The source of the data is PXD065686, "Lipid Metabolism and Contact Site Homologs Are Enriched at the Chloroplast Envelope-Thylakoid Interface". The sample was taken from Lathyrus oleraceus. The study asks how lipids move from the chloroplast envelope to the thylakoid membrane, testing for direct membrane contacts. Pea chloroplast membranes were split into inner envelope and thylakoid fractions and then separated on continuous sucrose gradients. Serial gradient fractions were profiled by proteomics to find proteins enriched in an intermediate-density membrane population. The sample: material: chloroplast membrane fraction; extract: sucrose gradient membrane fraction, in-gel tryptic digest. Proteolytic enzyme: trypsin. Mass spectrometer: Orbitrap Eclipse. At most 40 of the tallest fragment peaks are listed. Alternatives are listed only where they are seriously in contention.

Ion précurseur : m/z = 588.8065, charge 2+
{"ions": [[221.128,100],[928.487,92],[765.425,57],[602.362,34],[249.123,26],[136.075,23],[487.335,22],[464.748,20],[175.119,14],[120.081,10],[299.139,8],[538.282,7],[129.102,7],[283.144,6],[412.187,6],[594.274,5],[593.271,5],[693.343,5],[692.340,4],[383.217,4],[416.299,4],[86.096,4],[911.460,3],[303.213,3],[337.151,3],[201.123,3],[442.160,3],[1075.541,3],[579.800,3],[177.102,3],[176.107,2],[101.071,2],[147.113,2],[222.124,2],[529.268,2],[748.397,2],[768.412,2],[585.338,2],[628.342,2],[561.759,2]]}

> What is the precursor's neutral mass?
Evaluating 2 × (m/z − 1.00728) gives 1175.598 Da.

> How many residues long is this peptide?
9 amino acid residues.

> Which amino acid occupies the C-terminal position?
R = arginine.

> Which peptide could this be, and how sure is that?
{"TFYYDALKR": "99%"}

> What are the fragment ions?
175.12 = y1, 303.21 = y2, 416.30 = y3, 487.34 = y4, 602.36 = y5, 765.43 = y6, 383.22 = y6^2+, 928.49 = y7, 464.75 = y7^2+, 538.28 = y8^2+, 249.12 = b2, 412.19 = b3, 585.34 = y5-17, 748.40 = y6-17, 911.46 = y7-17, 221.13 = a2, 579.80 = p-18^2+, 442.16 = internal YYD, 86.10 = immonium L/I, 120.08 = immonium F, 136.08 = immonium Y

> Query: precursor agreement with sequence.
Computed m/z 588.8060, giving +0.8 ppm error.